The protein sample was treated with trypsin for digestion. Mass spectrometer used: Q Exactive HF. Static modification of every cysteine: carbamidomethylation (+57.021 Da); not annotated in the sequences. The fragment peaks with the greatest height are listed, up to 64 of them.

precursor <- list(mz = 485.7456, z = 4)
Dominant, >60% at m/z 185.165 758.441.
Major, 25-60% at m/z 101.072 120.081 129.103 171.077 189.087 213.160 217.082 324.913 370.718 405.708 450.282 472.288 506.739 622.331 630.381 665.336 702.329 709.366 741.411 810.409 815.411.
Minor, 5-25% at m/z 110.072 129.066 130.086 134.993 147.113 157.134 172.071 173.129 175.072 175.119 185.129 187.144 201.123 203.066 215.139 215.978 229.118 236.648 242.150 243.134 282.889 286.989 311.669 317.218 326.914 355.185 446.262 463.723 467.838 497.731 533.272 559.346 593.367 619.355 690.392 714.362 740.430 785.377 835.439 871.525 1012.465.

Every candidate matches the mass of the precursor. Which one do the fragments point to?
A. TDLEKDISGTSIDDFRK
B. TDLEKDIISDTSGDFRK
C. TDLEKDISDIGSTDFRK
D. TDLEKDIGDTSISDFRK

B fits best. Looking at matched b and y ions, we get 5 for A, 13 for B, 7 for C and 5 for D.

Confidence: very high, 99%
What each peak is:
immonium F: 120.081
y1-H2O: 129.103
y1-NH3: 130.086
y1: 147.113
a2: 189.087
b2: 217.082
y5++: 311.669
y6++: 355.185
y7++: 405.708
y3: 450.282
y9-H2O++: 497.731
y9++: 506.739
y5: 622.331
b6: 702.329
y6: 709.366
y7: 810.409
b7: 815.411
y9: 1012.465
Looks chimeric with: VLQALEGLK (2+, m/z 485.80): b2 213.160, y3 317.218, y4 446.262, y5 559.346, y6 630.381, y7 758.441, y8 871.525